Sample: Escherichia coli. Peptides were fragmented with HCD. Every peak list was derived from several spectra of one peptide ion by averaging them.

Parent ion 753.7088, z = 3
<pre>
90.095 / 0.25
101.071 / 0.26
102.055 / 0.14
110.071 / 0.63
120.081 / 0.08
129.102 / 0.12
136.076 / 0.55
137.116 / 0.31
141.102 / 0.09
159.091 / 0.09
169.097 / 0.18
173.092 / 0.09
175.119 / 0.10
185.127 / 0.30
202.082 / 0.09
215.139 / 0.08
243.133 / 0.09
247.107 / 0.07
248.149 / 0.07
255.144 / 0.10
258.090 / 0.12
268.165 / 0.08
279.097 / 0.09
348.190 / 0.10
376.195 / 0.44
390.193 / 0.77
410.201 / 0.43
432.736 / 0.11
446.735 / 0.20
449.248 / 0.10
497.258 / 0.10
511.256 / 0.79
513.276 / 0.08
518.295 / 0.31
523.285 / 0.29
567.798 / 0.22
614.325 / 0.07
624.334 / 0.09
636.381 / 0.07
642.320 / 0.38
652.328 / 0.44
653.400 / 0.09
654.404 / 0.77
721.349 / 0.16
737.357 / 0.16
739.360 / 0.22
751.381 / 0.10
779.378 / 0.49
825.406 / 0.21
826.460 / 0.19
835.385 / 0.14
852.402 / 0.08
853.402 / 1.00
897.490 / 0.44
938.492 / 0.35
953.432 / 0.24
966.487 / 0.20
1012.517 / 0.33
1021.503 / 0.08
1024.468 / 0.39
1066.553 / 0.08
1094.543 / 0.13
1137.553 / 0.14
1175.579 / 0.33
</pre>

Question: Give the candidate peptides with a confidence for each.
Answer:
* RQDIESNLQYDAGDK[Label:13C(6)15N(2)]GIYR[Label:13C(6)15N(4)], 0.99

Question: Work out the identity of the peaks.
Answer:
* 101.071 = Q immonium
* 102.055 = E immonium
* 136.076 = Y immonium
* 185.127 = y1
* 348.190 = y2
* 449.248 = y8++
* 513.276 = b4
* 518.295 = y4
* 614.325 = a5
* 642.320 = b5
* 652.328 = y11++
* 654.404 = y5
* 826.460 = y7
* 897.490 = y8
* 1012.517 = y9
* 1175.579 = y10

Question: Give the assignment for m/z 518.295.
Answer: Identity of m/z 518.295: y4 - the last 4 residues (GIYR), charge 1+.

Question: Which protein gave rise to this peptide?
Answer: Glutamine--fructose-6-phosphate aminotransferase [isomerizing] (glmS, P17169), residues 232 to 250.